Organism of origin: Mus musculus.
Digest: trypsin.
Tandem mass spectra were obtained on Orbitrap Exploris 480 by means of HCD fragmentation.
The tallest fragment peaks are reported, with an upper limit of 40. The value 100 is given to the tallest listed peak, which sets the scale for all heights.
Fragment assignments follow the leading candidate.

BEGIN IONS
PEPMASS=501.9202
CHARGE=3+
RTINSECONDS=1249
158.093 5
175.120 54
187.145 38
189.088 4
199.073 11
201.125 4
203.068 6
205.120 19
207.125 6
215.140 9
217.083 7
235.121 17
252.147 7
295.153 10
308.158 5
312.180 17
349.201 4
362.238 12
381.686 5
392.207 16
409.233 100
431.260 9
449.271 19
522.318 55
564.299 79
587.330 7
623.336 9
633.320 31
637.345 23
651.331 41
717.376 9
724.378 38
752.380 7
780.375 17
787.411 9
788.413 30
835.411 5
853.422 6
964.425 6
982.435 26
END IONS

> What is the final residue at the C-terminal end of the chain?
Arginine [R].

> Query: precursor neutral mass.
1502.739 Da, calculated as (m/z − 1.00728) × 3.

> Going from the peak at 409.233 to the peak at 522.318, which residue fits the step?
Spacing 113.085 -> leucine or isoleucine (L/I), residue mass 113.084.

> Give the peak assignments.
175.120 is y_1 +R, 312.180 is y_2 +H, 409.233 is y_3 +P, 205.120 is y_3(2+), 522.318 is y_4 +L, 637.345 is y_5 +D, 724.378 is y_6 +S, 853.422 is y_7 +E, 362.238 is b_1 +(+304.21)-G, 449.271 is b_2 +S, 564.299 is b_3 +D, 651.331 is b_4 +S, 780.375 is b_5 +E, 982.435 is b_7 +SD, 158.093 is y_1-NH3, 295.153 is y_2-NH3, 392.207 is y_3-NH3, 835.411 is y_7-H2O, 431.260 is b_2-H2O, 633.320 is b_4-H2O, 964.425 is b_7-H2O, 623.336 is a_4, 752.380 is precursor(2+), 189.088 is internal-SE-CO, 199.073 is internal-SE-H2O, 203.068 is internal-SD, 207.125 is internal-PH-CO, 217.083 is internal-SE, 235.121 is internal-PH

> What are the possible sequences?
  (+304.21)-GSDSESDLPHR	secure